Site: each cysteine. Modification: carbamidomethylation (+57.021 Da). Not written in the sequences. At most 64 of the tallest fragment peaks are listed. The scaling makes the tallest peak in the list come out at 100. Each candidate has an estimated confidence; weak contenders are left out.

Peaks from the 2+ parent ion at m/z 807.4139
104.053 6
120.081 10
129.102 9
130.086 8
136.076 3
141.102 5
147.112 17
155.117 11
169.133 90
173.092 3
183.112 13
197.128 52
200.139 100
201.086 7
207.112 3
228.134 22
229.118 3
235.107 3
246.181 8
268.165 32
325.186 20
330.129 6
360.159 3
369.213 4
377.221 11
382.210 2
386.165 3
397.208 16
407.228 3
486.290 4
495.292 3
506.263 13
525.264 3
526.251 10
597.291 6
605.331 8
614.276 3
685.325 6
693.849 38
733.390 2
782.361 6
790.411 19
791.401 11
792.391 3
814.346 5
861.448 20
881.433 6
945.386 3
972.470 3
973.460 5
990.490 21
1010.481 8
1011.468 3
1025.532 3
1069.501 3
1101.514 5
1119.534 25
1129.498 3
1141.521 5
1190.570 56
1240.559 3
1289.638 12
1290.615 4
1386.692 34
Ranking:
#1 NLPVAEQ(+0.98)AGQVEMVK (high)
Molecular formula: C69H116N18O24S; Precursor mass error: +0.1 ppm; Intensity explained: 84%; Bonds covered: 13 of 14; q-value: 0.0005; Neutral mass: 1612.813 Da
Matched peaks:
104.053 6 imm M
120.081 10 none
129.102 9 y1-H2O
130.086 8 y1-NH3
136.076 3 none
141.102 5 none
147.112 17 y1
155.117 11 none
169.133 90 int(PV-CO)
173.092 3 int(AE-CO)
183.112 13 none
197.128 52 int(PV)
200.139 100 a2
201.086 7 int(AE)
207.112 3 none
228.134 22 b2
229.118 3 int(VE)
235.107 3 none
246.181 8 y2
268.165 32 int(PVA)
325.186 20 b3
330.129 6 int(AEQ(+0.98))
360.159 3 int(VEM)
369.213 4 none
377.221 11 y3
382.210 2 none
386.165 3 int(Q(+0.98)AGQ)
397.208 16 int(PVAE)
407.228 3 b4-NH3
486.290 4 none
495.292 3 b5
506.263 13 y4
525.264 3 none
526.251 10 int(PVAEQ(+0.98))
597.291 6 int(PVAEQ(+0.98)A)
605.331 8 y5
614.276 3 none
685.325 6 none
693.849 38 y13²⁺
733.390 2 y6
782.361 6 none
790.411 19 y7
791.401 11 none
792.391 3 none
814.346 5 none
861.448 20 y8
881.433 6 b9
945.386 3 none
972.470 3 none
973.460 5 y9-NH3
990.490 21 y9
1010.481 8 none
1011.468 3 none
1025.532 3 none
1069.501 3 none
1101.514 5 y10-H2O
1119.534 25 y10
1129.498 3 none
1141.521 5 none
1190.570 56 y11
1240.559 3 none
1289.638 12 y12
1290.615 4 none
1386.692 34 y13

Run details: Experimental condition: organism: Mycobacterium smegmatis; material: cell lysate immunoprecipitate; treatment: anti-FLAG pull-down; time: 12 h growth. Enzyme: trypsin. Instrument: orbitrap, HCD.